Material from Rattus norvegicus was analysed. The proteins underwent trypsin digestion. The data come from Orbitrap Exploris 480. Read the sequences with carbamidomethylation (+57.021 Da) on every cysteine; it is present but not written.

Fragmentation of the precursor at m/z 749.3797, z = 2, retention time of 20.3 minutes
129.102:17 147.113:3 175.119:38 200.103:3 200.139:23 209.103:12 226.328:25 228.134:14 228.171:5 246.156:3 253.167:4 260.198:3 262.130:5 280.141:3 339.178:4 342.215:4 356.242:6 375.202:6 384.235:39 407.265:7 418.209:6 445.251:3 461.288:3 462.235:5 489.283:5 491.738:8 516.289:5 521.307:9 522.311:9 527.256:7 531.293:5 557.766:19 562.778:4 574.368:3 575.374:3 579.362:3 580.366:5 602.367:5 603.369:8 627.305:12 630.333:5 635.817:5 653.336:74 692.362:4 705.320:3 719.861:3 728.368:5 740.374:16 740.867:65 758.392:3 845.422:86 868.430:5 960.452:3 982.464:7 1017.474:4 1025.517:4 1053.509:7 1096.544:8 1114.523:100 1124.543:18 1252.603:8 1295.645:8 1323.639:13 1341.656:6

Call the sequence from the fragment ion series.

Neutral mass 1496.745 Da (precursor m/z 749.3797, 2+).

y fragments, read from the C-terminus, starting with one water and one proton (19.018):
y1 175.119: +156.101 = R
y2 246.156: +71.037 = A
y4 445.251: +199.095 = possibly A + Q (order not shown)
y5 516.289: +71.038 = A
y6 630.333: +114.044 = N
y7 758.392: +128.059 = Q
y8 845.422: +87.030 = S
y9 960.452: +115.030 = D
y10 1017.474: +57.022 = G
y11 1114.523: +97.049 = P
Gap from the last y ion to MH+: 383.23 = a gap, not read here

b series from the N-terminal end, starting value H+ (1.007):
b2 228.134: +227.127 = possibly A + R, or L/I + N, or Q + V (order not shown)
b3 384.235: +156.101 = R
b(n) 653.336: +269.101 = a gap, not read here
b(n) 740.374: +87.038 = S
b(n) 868.430: +128.056 = Q
b(n) 982.464: +114.034 = N
b(n) 1053.509: +71.045 = A
b(n) 1124.543: +71.034 = A
b(n) 1252.603: +128.060 = Q
b(n) 1323.639: +71.036 = A
Remainder from the last b ion to MH+ minus water: 156.10 = R

So far the sequence reads <227.127>RPGDSQNAAQAR, with masses in place of the unread parts.

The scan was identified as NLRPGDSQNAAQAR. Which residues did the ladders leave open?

The gap of 227.127 is NL, calculated 227.127.
The whole peptide comes to 1496.744 Da, against 1496.745 measured.

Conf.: very high, 99%
Fragment ions:
* 175.119 = y(1)
* 246.156 = y(2)
* 445.251 = y(4)
* 516.289 = y(5)
* 630.333 = y(6)
* 758.392 = y(7)
* 845.422 = y(8)
* 960.452 = y(9)
* 1017.474 = y(10)
* 1114.523 = y(11)
* 557.766 = y(11)++
* 635.817 = y(12)++
* 692.362 = y(13)++
* 228.134 = b(2)
* 384.235 = b(3)
* 653.336 = b(6)
* 740.374 = b(7)
* 868.430 = b(8)
* 982.464 = b(9)
* 491.738 = b(9)++
* 1053.509 = b(10)
* 527.256 = b(10)++
* 1124.543 = b(11)
* 562.778 = b(11)++
* 1252.603 = b(12)
* 1323.639 = b(13)
* 627.305 = y(12)-NH3++
* 200.139 = a(2)
* 356.242 = a(3)
* 1025.517 = a(10)
* 1096.544 = a(11)
* 1295.645 = a(13)
* 740.867 = parent-NH3++
* 200.103 = AQ internal